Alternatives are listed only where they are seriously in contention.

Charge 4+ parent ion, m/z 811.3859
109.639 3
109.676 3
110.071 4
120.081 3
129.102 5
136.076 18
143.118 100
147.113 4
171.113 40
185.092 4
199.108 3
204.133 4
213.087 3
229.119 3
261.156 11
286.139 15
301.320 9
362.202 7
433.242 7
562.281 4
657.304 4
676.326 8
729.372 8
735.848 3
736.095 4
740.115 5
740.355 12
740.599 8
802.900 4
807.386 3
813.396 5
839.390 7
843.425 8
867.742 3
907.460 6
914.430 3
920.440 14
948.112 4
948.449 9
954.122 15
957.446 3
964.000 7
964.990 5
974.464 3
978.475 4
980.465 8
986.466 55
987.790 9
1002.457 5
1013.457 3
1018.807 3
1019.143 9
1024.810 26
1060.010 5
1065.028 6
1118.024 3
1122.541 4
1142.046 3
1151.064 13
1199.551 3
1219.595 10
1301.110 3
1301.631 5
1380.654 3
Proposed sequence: GIDPTGTYHGDSDLQLDRISVYYNEATGGK
Match confidence: 99%
Other candidates: none in contention
Molecular formula: C140H212N38O51 | Precursor mass error: -0.6 ppm | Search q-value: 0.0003 | Protein match: Tubulin beta-5 chain (Tubb5, P99024) | Organism: Mus musculus | Observed mass: 3241.514 Da | Stretches of unproven order: G1-I2, G6-T7, S12-D13, L16-D17, I19-V21
Peak labels: 110.07: immonium H, 129.10: y1-H2O, 136.08: immonium Y, 143.12: a2, 147.11: y1, 171.11: b2, 185.09: DP-CO internal, 199.11: PT internal, 204.13: y2, 213.09: DP internal, 229.12: ID internal, 261.16: y3, 286.14: b3, 362.20: y4, 433.24: y5, 562.28: y6, 676.33: y7, 729.37: y13^2, 813.40: y22^3, 839.39: y8, 843.43: y15^2, 867.74: y23^3, 907.46: y16^2, 920.44: y25^3, 954.12: y26^3, 964.00: y17^2, 986.47: y27^3, 1002.46: y9, 1024.81: y28^3, 1065.03: y19^2, 1122.54: y20^2, 1142.05: y21-H2O^2, 1151.06: y21^2, 1219.60: y22^2, 1301.11: y23^2, 1301.63: y12

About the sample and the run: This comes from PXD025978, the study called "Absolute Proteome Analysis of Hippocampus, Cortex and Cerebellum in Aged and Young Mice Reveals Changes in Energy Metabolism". The sample comes from Mus musculus. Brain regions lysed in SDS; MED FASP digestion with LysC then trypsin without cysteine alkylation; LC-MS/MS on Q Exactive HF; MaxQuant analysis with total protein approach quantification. Recorded for this sample: strain: C57BL/10J; extract: SDS lysate, MED FASP LysC and trypsin digest. The protease here was trypsin. Spectra were recorded on Q Exactive HF using HCD fragmentation.